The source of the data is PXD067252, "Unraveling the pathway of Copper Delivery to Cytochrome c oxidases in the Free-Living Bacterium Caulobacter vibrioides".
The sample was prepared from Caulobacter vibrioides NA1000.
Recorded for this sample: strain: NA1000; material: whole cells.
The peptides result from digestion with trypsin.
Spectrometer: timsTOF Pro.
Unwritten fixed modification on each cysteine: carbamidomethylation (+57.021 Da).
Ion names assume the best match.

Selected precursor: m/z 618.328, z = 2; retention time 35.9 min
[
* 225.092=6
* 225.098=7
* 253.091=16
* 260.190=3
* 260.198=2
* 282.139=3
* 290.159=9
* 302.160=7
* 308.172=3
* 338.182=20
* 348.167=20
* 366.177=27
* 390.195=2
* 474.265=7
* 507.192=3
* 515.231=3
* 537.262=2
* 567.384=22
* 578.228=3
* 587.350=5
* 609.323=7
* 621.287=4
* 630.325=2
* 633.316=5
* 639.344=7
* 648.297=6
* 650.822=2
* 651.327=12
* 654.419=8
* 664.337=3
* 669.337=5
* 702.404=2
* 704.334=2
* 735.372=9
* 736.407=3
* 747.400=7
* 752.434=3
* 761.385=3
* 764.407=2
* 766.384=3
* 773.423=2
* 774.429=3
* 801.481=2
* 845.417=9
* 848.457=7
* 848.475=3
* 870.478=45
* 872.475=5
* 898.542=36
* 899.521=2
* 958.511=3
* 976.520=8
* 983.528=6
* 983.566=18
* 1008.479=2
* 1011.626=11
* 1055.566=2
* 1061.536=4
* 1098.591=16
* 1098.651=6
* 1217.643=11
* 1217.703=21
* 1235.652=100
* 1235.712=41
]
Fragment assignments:
mz,ion
225.10,a2+
253.09,b2+
338.18,a3+
348.17,b3-H2O+
366.18,b3+
474.27,y4+
587.35,y5+
609.32,precursor-H2O++
773.42,y6+
870.48,y7+
983.57,y8+
1061.54,b9+
1098.59,y9+
1235.65,precursor+
Shortlist:
- HDLPWIAVER | near certain
Formula: C57H86N16O15
Calculated monoisotopic mass: 1234.6459 Da
Share of listed intensity explained: 47%
Protein: Glutathione-regulated potassium-efflux system protein kefC (CCNA_03611, A0A0H3CDT7)
Measured neutral mass: 1234.641 Da
Stretches of unproven order: A7-E9
Probable co-eluting peptide: HSIPFSPPIIK/2 at m/z 618.36, with y2+ 260.20, y5+ 567.38, y6+ 654.42, b6+ 669.34, b7+ 766.38, y7+ 801.48, y8+ 898.54, b9+ 976.52, y9+ 1011.63, y10+ 1098.65